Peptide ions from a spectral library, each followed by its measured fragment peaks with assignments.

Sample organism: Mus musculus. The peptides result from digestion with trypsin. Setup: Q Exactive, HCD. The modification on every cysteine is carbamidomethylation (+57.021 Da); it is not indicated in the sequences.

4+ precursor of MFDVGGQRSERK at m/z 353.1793
101.071 (10) = immonium Q
102.055 (5) = immonium E
103.055 (5)
104.053 (55) = immonium M
110.072 (3)
120.081 (100) = immonium F
129.102 (14) = y1-H2O
130.065 (4)
130.086 (10) = y1-NH3
142.086 (4)
143.118 (4)
147.113 (12) = y1
173.128 (11)
175.119 (13)
185.092 (5)
187.108 (33)
187.144 (22)
191.117 (4)
199.180 (5)
201.123 (14)
206.099 (11)
209.110 (11)
215.139 (5)
217.098 (11)
219.149 (12)
229.621 (10)
233.112 (7)
233.164 (8)
235.107 (15) = int(FD-CO)
244.165 (13)
246.156 (5)
251.121 (20) = a2
260.197 (5)
263.101 (12) = int(FD)
287.494 (4) = y7+++
287.829 (4) = y7+++ 13C
303.213 (5) = y2
309.684 (5)
334.176 (4)
366.690 (12)
386.196 (5)
391.196 (6)
394.142 (6) = b3
395.201 (46)
402.229 (5) = y6++
422.225 (5) = y7-NH3++
430.738 (23) = y7++
444.735 (21)
446.237 (8)
450.737 (13) = y8-NH3++
458.235 (21)
459.248 (79) = y8++
478.263 (5)
488.277 (7)
489.285 (14)
500.272 (4) = y9-NH3++
502.249 (16)
504.282 (7)
508.783 (49) = y9++
541.331 (4)
557.791 (4)
566.297 (30) = y10++
577.332 (4)
605.330 (9)
Chance of being right: 99%

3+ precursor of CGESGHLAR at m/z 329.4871
70.066 (68)
72.082 (22)
74.061 (10)
84.045 (36) = immonium E-H2O
84.081 (53)
86.097 (100) = immonium L/I
88.040 (11)
91.055 (12)
98.985 (48)
102.001 (8)
102.055 (30) = immonium E
110.072 (52) = immonium H
112.087 (9) = immonium R-NH3
115.050 (7)
115.087 (8)
116.017 (14)
127.050 (7)
129.102 (56)
130.086 (21)
133.043 (21) = a1
136.062 (6)
141.066 (9)
143.118 (12)
144.011 (9)
147.113 (37)
149.023 (11)
155.082 (8)
157.061 (6)
159.076 (15)
171.077 (6)
171.113 (9)
173.038 (9)
173.093 (12)
173.128 (20)
174.992 (13)
175.119 (35) = y1
183.149 (7)
185.056 (6)
187.072 (9)
187.107 (9)
201.033 (8)
201.124 (6)
202.083 (10)
213.088 (7)
222.632 (7)
226.119 (7)
234.145 (9)
246.156 (23) = y2
246.181 (7)
248.653 (27) = y4++
260.197 (9)
272.172 (21)
277.163 (12) = y5++
312.669 (6)
320.680 (16) = y6++
357.251 (6)
359.240 (29) = y3
376.196 (18) = y7-H2O++
385.219 (10)
413.713 (10) = y8++
444.256 (6)
459.256 (10)
472.217 (6)
640.356 (8) = y6
Chance of being right: 99%

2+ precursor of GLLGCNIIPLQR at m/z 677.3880
101.071 (8) = immonium Q
102.056 (8)
104.053 (9)
120.081 (100)
129.066 (6)
129.102 (9)
130.086 (6)
133.043 (6) = immonium C(cam)
136.076 (7)
143.118 (15) = a2
147.113 (13)
171.113 (13) = b2
175.119 (14) = y1
187.071 (16)
191.118 (9)
199.181 (12)
200.141 (6)
203.352 (5)
212.103 (7)
215.048 (7)
215.139 (5)
216.098 (10)
219.111 (7)
227.176 (6)
228.134 (8)
232.075 (18)
232.139 (6)
242.114 (6)
275.171 (9)
284.197 (6) = b3
303.111 (6)
334.138 (8)
353.860 (5)
388.161 (8) = int(CNI)
388.254 (9)
428.260 (46)
438.776 (6)
445.188 (6) = int(LGCN)
489.302 (9)
507.258 (5)
513.245 (8)
513.313 (79) = y4
519.423 (6)
543.289 (14)
572.224 (6)
598.261 (7) = b6-NH3
626.402 (29) = y5
627.394 (12)
631.805 (5)
656.373 (5)
659.402 (14)
739.477 (12) = y6
770.410 (9)
773.448 (18)
853.514 (12) = y7
874.498 (16)
875.486 (6)
884.452 (8)
885.475 (6)
985.501 (15)
1013.543 (6) = y8
1021.563 (8)
1070.569 (19) = y9
1179.056 (5)
Chance of being right: 99%

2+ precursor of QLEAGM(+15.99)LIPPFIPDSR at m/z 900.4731
136.076 (7)
155.081 (40)
169.134 (18)
175.119 (12) = y1
197.129 (13)
207.113 (23)
212.103 (10)
214.155 (5) = a2
235.107 (31)
242.150 (6) = b2
247.144 (5)
262.151 (20) = y2
288.203 (36)
297.191 (4)
311.171 (9)
325.186 (6)
348.192 (4)
371.192 (5) = b3
440.213 (7)
451.232 (4)
455.265 (4) = int(IPPF)
456.226 (4)
474.225 (12) = y4
482.224 (10) = b5-NH3
527.244 (5)
564.318 (8)
575.312 (6)
587.310 (4) = y5
629.258 (14) = b6-NH3
722.386 (4)
726.860 (18)
727.361 (20)
742.349 (5) = b7-NH3
759.371 (8) = b7
779.404 (16)
783.401 (6)
783.905 (7)
793.385 (8)
831.442 (5) = y7
839.902 (5)
848.411 (23)
854.450 (4) = b8-H2O
867.901 (4)
872.456 (5) = b8
891.966 (4) = parent-NH3++
892.458 (13)
911.477 (4)
926.476 (13)
928.489 (100) = y8
1013.505 (19)
1039.521 (8)
1041.568 (9) = y9
1126.551 (8)
1142.553 (9)
1154.657 (5) = y10
1240.589 (9)
1256.591 (20)
1276.816 (4)
1355.663 (7)
1371.627 (10)
1452.712 (30)
1453.712 (30)
1484.714 (4)
1541.741 (21)
Chance of being right: 99%

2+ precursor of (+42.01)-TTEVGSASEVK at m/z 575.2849
84.045 (10) = immonium E-H2O
84.081 (28) = immonium K-NH3
86.097 (45)
91.783 (20)
101.071 (9)
102.056 (19) = immonium E
110.072 (18)
112.087 (5)
115.310 (5)
120.081 (10)
129.102 (20) = y1-H2O
130.086 (15) = y1-NH3
133.044 (5)
136.076 (17)
147.113 (33) = y1
155.081 (5)
157.097 (5) = int(VG)
175.119 (23)
183.077 (7)
183.113 (6)
199.109 (6)
200.139 (10)
201.123 (10) = int(EV-CO)
203.103 (20) = int(TE-CO)
209.092 (41)
213.087 (18) = int(TE-H2O)
227.102 (51) = b2-H2O
229.119 (5) = int(EV)
231.097 (54) = int(TE)
245.114 (10) = b2
246.181 (22) = y2
249.161 (9)
278.153 (6)
298.211 (7)
310.140 (14)
331.220 (15)
338.134 (34)
346.163 (5) = a3
356.144 (40) = b3-H2O
357.214 (6) = y3-H2O
365.196 (7)
374.154 (42) = b3
377.221 (6)
396.150 (6)
432.168 (6)
462.257 (17) = y4
473.223 (7) = b4
495.221 (8)
513.230 (10)
531.242 (8)
533.293 (9) = y5
544.262 (5)
548.264 (6)
566.826 (8)
567.314 (17)
620.324 (13) = y6
677.346 (100) = y7
754.231 (5)
776.415 (41) = y8
820.436 (8)
874.385 (6)
905.465 (7) = y9
905.638 (5)
994.555 (7)
Chance of being right: 99%

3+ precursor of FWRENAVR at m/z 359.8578
84.045 (3) = immonium E-H2O
84.081 (7)
86.097 (18)
87.056 (2) = immonium N
88.040 (2)
88.076 (2)
91.784 (4)
98.097 (6)
104.053 (4)
105.034 (7)
110.071 (2)
112.087 (5) = immonium R-NH3
120.081 (100) = immonium F
129.102 (11)
130.065 (3)
130.086 (4)
132.081 (2)
136.076 (4)
143.118 (97)
143.129 (3)
147.113 (7)
158.092 (3) = y1-NH3
159.091 (6) = immonium W
159.113 (3)
163.075 (83)
171.113 (19)
173.129 (7)
175.087 (7)
175.118 (22) = y1
185.165 (5)
186.124 (3)
187.107 (5)
201.123 (6)
204.134 (11)
213.159 (4)
217.134 (3)
219.148 (6)
229.154 (3)
244.165 (3)
245.128 (2)
274.151 (9)
274.187 (3) = y2
280.153 (16)
286.150 (2)
303.178 (7)
306.159 (3) = a2
326.158 (3)
335.174 (15)
343.187 (2)
345.224 (3) = y3
358.208 (8)
372.709 (14) = y6++
400.193 (3) = int(REN)
448.254 (8)
448.720 (3)
450.245 (7)
457.236 (5) = y7-NH3++
465.749 (51) = y7++
465.816 (2)
471.293 (3)
490.258 (2) = b3
547.303 (32)
588.305 (2) = y5
618.362 (2)
Chance of being right: 99%